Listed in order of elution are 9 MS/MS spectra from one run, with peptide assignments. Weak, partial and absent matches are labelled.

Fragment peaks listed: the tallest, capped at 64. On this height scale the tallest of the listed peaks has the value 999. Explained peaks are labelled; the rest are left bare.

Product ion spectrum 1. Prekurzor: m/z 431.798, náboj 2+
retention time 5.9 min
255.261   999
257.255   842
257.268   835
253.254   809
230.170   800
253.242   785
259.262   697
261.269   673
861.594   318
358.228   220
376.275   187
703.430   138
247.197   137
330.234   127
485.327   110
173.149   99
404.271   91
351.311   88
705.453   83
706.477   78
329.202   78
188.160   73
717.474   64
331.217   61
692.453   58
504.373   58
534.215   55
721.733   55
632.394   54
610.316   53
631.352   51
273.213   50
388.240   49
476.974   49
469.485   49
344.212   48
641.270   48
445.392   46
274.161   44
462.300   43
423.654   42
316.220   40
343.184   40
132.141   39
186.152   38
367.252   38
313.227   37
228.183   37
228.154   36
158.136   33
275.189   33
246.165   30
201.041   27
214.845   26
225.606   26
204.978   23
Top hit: unknown

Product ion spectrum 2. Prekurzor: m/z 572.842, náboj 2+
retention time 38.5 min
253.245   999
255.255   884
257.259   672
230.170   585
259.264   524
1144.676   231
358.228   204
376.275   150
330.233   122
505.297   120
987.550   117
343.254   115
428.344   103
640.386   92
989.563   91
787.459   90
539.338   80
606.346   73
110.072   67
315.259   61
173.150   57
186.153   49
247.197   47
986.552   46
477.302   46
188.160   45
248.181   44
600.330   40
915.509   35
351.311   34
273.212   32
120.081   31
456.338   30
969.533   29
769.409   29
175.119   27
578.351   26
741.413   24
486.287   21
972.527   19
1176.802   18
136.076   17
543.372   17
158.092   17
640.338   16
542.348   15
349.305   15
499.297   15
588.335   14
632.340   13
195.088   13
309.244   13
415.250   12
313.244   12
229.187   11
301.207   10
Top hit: not identified

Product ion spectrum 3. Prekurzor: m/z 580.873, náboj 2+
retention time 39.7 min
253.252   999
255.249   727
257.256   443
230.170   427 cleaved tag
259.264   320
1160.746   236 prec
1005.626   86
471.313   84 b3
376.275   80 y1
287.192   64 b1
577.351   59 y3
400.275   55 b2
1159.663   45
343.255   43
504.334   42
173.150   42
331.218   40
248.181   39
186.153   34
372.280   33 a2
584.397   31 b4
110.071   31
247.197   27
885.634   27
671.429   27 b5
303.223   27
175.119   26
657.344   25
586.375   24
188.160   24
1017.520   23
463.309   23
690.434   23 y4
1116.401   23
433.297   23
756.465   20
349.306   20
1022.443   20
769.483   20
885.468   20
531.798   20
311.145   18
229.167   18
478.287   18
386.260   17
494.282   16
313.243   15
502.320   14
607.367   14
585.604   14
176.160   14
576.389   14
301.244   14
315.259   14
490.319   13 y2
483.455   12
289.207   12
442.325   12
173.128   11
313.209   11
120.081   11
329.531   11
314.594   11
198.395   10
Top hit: [TMT6plex]-GLAISNK[TMT6plex]
Estimated confidence: 85%
Mods: a TMT 6/10/11-plex tag on the N-terminus and a TMT 6/10/11-plex tag on K7
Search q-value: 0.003
Species: Pisum sativum

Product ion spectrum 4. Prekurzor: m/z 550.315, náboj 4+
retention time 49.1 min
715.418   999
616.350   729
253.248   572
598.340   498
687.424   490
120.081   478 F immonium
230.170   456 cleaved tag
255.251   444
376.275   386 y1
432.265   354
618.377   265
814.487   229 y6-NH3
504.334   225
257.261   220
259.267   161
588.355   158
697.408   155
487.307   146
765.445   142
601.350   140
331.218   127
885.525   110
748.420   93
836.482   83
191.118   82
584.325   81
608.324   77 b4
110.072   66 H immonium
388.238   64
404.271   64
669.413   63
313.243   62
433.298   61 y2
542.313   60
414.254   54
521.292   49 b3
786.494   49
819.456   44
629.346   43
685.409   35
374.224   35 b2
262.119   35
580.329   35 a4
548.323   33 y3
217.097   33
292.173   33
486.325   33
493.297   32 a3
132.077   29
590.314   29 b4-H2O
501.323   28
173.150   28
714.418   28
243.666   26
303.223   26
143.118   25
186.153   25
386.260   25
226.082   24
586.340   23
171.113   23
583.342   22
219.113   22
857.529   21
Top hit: [TMT6plex]-SGFSIGITTHHAVLDGK[TMT6plex]
Estimated confidence: 40%
Probably co-isolated: [TMT6plex]-TTPSVVAFNQK[TMT6plex] [z=3] - b2 432.265, y2 504.334, b4 616.350, y3 618.377, b5 715.418, y4 765.445, y5 836.482, b7 885.525

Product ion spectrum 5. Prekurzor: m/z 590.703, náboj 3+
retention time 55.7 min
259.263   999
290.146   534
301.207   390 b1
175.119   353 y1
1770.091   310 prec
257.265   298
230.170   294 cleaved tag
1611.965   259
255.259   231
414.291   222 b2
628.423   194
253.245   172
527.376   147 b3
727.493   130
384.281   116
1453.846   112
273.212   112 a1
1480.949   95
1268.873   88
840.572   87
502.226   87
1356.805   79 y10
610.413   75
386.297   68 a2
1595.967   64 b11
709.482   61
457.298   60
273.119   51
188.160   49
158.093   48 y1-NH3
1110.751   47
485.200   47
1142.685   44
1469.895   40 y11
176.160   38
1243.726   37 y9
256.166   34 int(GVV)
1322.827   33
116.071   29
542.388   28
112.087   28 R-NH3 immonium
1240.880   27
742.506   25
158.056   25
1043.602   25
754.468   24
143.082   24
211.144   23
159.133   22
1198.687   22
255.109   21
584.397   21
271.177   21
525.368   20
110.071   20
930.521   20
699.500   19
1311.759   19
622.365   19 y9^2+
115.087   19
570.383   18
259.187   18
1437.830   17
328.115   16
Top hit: [TMT6plex]-AILEK[TMT6plex]EPGVVTR
Estimated confidence: 45%

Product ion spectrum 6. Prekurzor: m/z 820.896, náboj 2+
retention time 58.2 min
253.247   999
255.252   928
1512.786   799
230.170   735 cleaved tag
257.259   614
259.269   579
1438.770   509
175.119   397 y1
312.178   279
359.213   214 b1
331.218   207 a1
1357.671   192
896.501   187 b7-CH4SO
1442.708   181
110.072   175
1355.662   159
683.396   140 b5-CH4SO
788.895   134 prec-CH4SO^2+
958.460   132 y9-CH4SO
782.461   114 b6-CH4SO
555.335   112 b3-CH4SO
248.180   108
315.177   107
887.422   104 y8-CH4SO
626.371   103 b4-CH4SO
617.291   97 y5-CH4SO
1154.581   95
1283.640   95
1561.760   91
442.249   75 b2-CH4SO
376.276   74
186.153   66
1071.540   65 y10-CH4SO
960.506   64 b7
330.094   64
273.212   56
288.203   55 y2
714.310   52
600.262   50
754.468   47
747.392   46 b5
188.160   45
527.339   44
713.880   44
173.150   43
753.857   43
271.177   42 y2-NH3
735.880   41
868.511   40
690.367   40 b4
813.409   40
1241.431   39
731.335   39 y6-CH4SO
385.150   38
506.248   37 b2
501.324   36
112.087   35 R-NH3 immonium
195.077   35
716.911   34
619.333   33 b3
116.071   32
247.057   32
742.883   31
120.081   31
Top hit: [+229.1629]-EM[+15.9949]LAGVNPC[+45.9877]M[+15.9949]IR
Estimated confidence: 90%

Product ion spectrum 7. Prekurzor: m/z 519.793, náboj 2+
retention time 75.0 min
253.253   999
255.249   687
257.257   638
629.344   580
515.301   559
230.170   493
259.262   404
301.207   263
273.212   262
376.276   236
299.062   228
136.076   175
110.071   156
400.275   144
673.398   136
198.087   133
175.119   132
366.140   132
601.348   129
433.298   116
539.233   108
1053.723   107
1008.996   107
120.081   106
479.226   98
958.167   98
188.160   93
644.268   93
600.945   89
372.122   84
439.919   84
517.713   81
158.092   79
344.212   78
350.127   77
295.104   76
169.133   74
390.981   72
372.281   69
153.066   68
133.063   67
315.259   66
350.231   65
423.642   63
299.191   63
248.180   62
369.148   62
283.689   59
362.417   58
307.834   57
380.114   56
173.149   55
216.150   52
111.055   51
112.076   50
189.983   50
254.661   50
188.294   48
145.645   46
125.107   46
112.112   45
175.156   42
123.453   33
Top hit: no reliable match

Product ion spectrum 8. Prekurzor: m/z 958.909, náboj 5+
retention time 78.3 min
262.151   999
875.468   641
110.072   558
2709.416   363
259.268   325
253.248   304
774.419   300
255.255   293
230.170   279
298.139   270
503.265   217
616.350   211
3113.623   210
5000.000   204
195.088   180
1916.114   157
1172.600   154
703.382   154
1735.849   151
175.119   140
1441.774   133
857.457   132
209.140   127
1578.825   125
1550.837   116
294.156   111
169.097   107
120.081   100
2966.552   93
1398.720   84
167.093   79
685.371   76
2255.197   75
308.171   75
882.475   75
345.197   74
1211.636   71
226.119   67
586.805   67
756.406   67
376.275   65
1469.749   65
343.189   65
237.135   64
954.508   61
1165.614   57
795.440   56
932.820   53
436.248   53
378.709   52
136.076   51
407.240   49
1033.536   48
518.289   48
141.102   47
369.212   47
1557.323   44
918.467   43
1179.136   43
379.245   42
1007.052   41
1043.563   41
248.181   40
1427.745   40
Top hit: unidentified

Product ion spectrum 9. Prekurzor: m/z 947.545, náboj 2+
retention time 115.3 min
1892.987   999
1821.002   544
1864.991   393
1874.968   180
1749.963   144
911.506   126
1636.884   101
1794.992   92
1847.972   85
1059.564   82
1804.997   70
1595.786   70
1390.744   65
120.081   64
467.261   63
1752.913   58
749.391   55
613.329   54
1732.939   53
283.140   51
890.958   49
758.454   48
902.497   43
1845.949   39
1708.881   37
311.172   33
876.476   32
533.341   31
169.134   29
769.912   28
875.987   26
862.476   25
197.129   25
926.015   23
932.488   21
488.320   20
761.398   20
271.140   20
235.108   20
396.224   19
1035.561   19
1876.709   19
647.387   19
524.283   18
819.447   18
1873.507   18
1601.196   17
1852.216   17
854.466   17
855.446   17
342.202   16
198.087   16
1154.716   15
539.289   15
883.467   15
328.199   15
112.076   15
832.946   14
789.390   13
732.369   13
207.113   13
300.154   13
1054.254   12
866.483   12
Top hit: no peptide assigned

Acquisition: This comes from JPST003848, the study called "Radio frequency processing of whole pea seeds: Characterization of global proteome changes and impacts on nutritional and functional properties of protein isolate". Sample: Lathyrus oleraceus subsp. oleraceus. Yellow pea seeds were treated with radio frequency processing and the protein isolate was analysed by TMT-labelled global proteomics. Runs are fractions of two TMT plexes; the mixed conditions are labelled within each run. Experimental condition: material: seed protein isolate. The peptides come from proteins digested with trypsin. The instrument was Q Exactive.